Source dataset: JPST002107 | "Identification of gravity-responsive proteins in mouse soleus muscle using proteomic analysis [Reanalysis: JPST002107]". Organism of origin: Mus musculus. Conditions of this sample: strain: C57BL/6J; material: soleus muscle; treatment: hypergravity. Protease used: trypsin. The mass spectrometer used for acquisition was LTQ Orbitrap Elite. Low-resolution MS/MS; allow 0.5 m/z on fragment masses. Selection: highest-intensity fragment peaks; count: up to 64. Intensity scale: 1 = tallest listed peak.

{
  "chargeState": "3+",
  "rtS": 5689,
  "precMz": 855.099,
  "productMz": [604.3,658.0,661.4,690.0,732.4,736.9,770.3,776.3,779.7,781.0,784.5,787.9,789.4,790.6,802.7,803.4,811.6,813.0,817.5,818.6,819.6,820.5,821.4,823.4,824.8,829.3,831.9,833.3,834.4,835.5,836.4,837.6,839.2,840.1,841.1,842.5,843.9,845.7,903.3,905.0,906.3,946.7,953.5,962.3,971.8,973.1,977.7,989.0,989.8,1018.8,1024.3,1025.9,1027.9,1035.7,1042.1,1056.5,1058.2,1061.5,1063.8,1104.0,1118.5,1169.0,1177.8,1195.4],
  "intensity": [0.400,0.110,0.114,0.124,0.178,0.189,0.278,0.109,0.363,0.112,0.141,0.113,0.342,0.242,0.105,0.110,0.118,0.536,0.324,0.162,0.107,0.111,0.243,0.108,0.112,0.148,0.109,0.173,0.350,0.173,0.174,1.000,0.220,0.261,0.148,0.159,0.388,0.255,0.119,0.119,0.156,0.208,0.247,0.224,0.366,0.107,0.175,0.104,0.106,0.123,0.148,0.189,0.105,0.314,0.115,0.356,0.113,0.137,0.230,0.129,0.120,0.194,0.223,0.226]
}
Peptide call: LNEHFLNTTD(cam)FLDTIKSNLDR, probability 35%; or LNEHFLNTTDFLD(cam)TIKSNLDR, probability 20%; or LNEH(cam)FLNTTDFLDTIKSNLDR, probability 10%; or something unlisted, probability 35%
The fragments leave the site open.
Precursor neutral mass: 2562.275 Da
Assignments (first sequence):
ion	m/z
y5	604.3
y11^2	661.4
y6	732.4
y19^3	779.7
y20^3	817.5
y7	845.7
y8	946.7
y16^2	962.3
b16-18^2	971.8
b17^2	1024.3
y17^2	1035.7
y9	1061.5
y19^2	1169.0
b20^2	1195.4